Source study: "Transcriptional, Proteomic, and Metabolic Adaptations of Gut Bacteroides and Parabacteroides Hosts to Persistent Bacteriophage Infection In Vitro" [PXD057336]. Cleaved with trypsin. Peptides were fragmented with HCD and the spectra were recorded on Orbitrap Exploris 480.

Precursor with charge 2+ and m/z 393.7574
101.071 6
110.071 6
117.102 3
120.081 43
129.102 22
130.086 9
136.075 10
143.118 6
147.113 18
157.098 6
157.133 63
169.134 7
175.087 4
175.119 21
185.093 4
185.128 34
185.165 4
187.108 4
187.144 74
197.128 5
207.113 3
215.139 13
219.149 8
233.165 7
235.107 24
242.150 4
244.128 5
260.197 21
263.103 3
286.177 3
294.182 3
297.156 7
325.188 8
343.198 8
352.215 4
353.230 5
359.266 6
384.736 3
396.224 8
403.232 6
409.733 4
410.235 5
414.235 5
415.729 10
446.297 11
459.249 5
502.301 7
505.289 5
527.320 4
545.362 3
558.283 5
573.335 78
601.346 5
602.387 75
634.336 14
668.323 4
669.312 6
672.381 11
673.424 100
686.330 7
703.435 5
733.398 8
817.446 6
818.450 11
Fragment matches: 129.10 (y1-H2O); 130.09 (y1-NH3); 147.11 (y1); 157.10 (int GV); 157.13 (a2); 185.13 (b2); 187.11 (int VS); 215.14 (y4-NH3²⁺); 242.15 (b3); 244.13 (int GVS); 260.20 (y2); 286.18 (int VSV); 343.20 (int GVSV); 359.27 (y3); 410.24 (b5-H2O); 446.30 (y4); 527.32 (b6); 545.36 (y5); 602.39 (y6); 673.42 (y7)
Top hit: IAGVSVLK
Conf.: 0.99
Formula: C36H67N9O10; Calculated mass: 785.5011 Da; Precursor mass error: -1.1 ppm; Bond coverage: 7 of 7; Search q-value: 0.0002; Precursor neutral mass: 785.500 Da; Order not fixed by the main ion series: none